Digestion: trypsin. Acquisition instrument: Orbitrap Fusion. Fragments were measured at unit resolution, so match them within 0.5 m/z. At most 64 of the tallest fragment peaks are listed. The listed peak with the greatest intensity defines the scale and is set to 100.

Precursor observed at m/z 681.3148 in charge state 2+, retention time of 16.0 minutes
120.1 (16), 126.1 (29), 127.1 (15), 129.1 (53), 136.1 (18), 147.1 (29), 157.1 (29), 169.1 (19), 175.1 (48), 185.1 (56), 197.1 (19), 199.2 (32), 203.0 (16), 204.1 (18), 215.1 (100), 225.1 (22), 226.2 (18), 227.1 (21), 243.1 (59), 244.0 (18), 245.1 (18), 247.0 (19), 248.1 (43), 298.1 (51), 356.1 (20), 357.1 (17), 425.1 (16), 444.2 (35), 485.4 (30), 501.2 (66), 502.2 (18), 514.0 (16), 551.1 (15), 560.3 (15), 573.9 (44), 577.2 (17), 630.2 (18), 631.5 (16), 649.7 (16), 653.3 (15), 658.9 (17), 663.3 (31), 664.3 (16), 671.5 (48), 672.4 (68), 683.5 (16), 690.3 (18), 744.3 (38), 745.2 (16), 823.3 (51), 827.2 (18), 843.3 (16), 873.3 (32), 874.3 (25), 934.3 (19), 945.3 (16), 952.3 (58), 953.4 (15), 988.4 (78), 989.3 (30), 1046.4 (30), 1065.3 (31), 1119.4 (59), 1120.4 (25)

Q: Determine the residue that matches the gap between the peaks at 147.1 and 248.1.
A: Observed difference: 101.0. Matching residue: threonine (T). Residue mass: 101.0.

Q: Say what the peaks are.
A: 147.1 is y1+, 248.1 is y2+, 444.2 is y4+, 501.2 is y5+, 630.2 is y6+, 744.3 is y7+, 873.3 is y8+, 988.4 is y9+, 1119.4 is y10+, 560.3 is y10++, 243.1 is b2+, 225.1 is b2-H2O+, 356.1 is b3-H2O+, 843.3 is b7-H2O+, 215.1 is a2+, 672.4 is p-H2O++, 502.2 is y5+ isotope, 745.2 is y7+ isotope, 989.3 is y9+ isotope, 1120.4 is y10+ isotope

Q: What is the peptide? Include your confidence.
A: ELMDENEGPVTK
Assignment confidence: confident, 99%

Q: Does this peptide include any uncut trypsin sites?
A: No site was missed.

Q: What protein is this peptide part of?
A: Brahma associated protein 170kD (Bap170, A1Z6M0, Drosophila melanogaster), residues 1623 to 1634.